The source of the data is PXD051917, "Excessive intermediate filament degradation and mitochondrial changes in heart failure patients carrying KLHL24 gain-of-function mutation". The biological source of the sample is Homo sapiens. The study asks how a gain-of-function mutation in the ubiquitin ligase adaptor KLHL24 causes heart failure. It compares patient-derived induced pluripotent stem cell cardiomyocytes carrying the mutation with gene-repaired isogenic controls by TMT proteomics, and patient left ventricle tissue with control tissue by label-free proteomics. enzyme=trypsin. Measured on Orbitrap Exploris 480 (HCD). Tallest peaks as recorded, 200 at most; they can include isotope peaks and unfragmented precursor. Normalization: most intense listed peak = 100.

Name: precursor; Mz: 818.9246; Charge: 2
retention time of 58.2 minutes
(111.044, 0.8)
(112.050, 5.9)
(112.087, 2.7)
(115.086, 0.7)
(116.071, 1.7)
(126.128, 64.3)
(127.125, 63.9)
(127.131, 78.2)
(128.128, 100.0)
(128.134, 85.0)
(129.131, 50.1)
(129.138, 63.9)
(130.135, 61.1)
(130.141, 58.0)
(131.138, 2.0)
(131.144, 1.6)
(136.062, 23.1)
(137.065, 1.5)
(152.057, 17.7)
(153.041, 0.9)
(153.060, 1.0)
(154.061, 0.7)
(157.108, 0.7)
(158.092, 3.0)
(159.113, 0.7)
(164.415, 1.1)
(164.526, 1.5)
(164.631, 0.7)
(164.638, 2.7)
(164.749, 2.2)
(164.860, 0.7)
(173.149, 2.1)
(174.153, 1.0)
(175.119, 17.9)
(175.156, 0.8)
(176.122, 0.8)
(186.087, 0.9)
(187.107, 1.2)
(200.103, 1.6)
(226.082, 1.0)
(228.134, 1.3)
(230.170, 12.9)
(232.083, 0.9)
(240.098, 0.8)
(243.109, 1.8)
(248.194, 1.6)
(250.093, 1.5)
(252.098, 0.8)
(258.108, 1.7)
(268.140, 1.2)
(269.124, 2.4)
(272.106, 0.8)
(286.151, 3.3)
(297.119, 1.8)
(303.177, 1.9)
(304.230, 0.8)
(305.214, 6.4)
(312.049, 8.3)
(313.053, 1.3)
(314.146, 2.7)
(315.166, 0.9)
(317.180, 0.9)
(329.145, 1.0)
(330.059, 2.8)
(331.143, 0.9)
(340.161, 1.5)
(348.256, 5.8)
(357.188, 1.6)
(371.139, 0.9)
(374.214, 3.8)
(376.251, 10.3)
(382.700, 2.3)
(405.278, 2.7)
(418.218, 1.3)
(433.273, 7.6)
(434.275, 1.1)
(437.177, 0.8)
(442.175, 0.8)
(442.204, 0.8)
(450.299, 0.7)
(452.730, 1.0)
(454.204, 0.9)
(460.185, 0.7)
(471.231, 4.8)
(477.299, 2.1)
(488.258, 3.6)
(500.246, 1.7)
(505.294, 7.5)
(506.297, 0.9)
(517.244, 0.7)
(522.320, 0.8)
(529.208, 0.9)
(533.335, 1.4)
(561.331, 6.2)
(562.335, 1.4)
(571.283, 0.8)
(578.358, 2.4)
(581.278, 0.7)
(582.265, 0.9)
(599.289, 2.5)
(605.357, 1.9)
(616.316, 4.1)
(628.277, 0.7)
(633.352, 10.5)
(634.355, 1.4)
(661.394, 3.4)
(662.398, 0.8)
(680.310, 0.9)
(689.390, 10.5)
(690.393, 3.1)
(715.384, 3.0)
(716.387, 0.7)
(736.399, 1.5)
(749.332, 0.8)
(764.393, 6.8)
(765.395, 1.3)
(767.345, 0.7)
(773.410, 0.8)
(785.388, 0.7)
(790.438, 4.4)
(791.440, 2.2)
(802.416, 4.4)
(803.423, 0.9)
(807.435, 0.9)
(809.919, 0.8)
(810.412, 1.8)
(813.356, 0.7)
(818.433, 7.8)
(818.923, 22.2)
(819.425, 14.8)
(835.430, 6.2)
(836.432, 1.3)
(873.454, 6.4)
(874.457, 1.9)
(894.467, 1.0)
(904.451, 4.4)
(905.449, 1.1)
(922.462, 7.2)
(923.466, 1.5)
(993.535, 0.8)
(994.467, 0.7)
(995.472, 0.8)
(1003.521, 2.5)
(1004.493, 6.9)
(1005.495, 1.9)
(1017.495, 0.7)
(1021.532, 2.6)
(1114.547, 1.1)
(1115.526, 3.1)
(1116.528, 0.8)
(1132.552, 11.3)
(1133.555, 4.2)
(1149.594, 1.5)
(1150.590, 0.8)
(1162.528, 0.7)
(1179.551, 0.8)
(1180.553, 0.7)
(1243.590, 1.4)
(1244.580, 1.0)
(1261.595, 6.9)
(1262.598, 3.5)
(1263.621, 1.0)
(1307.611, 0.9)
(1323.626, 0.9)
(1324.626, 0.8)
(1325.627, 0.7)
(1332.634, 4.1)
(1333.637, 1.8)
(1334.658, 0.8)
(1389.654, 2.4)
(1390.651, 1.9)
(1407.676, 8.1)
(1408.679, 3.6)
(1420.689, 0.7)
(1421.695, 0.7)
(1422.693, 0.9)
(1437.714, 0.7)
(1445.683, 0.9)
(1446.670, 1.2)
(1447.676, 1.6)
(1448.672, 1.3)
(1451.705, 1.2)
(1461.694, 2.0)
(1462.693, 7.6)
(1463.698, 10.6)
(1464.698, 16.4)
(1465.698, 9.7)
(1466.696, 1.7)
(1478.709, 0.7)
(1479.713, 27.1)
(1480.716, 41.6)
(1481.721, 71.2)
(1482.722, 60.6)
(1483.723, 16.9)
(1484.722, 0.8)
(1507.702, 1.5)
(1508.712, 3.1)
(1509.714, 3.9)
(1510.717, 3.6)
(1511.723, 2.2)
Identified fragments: 175.119 (y1); 303.177 (y2); 374.214 (y3); 488.258 (y4); 616.316 (y5); 715.384 (y6); 802.416 (y7); 873.454 (y8); 1004.493 (y9); 1132.552 (y10); 1261.595 (y11); 376.251 (b1); 505.294 (b2); 633.352 (b3); 764.393 (b4); 835.430 (b5); 922.462 (b6); 1021.532 (b7); 1149.594 (b8); 1263.621 (b9); 1334.658 (b10); 157.108 (y1-H2O); 158.092 (y1-NH3); 286.151 (y2-NH3); 357.188 (y3-NH3); 471.231 (y4-NH3); 599.289 (y5-NH3); 785.388 (y7-NH3); 1114.547 (y10-H2O); 1115.526 (y10-NH3); 1243.590 (y11-H2O); 904.451 (b6-H2O); 1003.521 (b7-H2O); 348.256 (a1); 477.299 (a2); 605.357 (a3); 736.399 (a4); 807.435 (a5); 894.467 (a6); 993.535 (a7); 809.919 (p-H2O^2+); 810.412 (p-NH3^2+); 818.923 (p^2+); 314.146 (internal-QNA); 315.166 (internal-SVQ); 331.143 (internal-QMA); 442.204 (internal-QNAQ); 460.185 (internal-EQMA); 112.087 (Imm-R-NH3); 305.214 (whole tag); 126.128 (reporter ion); 127.125 (reporter ion); 127.131 (reporter ion); 128.128 (reporter ion); 128.134 (reporter ion); 129.131 (reporter ion); 129.138 (reporter ion); 130.135 (reporter ion); 130.141 (reporter ion); 131.138 (reporter ion); 131.144 (reporter ion); 176.122 (y1 isotope); 506.297 (b2 isotope); 634.355 (b3 isotope); 716.387 (y6 isotope); 765.395 (b4 isotope); 803.423 (y7 isotope); 819.425 (p^2+ isotope); 836.432 (b5 isotope); 874.457 (y8 isotope); 905.449 (b6-H2O isotope); 923.466 (b6 isotope); 1005.495 (y9 isotope); 1116.528 (y10-NH3 isotope); 1133.555 (y10 isotope); 1150.590 (b8 isotope); 1262.598 (y11 isotope)
Proposed peptides:
#1 (+304.21)-AEQMASVQNAQR - 0.99
Mods: a TMTpro tag on the N-terminus
Molecular formula: C60[13C]7H114N20[15N]2O23S
Calculated monoisotopic mass: 1635.8323 Da
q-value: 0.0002
Protein: Tight junction protein 2 (TJP2, Q9UDY2)
Location: 665-676
Species: Homo sapiens
Measured neutral mass: 1635.835 Da
Residues the ladder does not order: none